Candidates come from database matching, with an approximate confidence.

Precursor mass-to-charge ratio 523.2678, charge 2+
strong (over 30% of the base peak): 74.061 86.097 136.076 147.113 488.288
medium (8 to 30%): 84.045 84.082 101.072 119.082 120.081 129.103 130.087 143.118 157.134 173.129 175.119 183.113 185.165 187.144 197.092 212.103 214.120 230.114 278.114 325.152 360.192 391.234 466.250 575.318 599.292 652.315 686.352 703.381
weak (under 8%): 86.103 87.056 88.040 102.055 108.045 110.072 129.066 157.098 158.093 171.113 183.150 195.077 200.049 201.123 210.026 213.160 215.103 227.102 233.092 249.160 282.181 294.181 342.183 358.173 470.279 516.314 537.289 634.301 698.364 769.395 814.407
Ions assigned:
147.11	y1 +K
294.18	y2 +F
391.23	y3 +P
488.29	y4 +P
575.32	y5 +S
703.38	y6 +Q
215.10	b2 +(+42.01)-AT
129.10	y1-H2O
130.09	y1-NH3
470.28	y4-H2O
686.35	y6-NH3
814.41	y7-NH3
197.09	b2-H2O
325.15	b3-H2O
342.18	internal PPF
358.17	internal TQQ
74.06	T immonium
84.05	Q-NH3 immonium
84.08	K-NH3 immonium
101.07	Q immonium
120.08	F immonium
Best hit: (+42.01)-ATQQSPPFK
Confidence in the match: 0.99
Mods: acetylation on the N-terminus | Formula: C47H72N12O15 | Precursor error: -2.8 ppm | Cleavages seen: 7 of 8 | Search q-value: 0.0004 | From protein: Uncharacterized protein (SMACR_06648, A0A8S8ZUL5) | Organism: Sordaria macrospora

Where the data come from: The specimen is from Sordaria macrospora. Experimental condition: material: mycelium, biotin affinity-enriched proteins; medium: Biomalt maize medium. Proteins were proteolysed with trypsin. Which instrument? Q Exactive HF. Peaks come from MaxQuant's processed lists, in which most multiply charged fragments are given as 1+.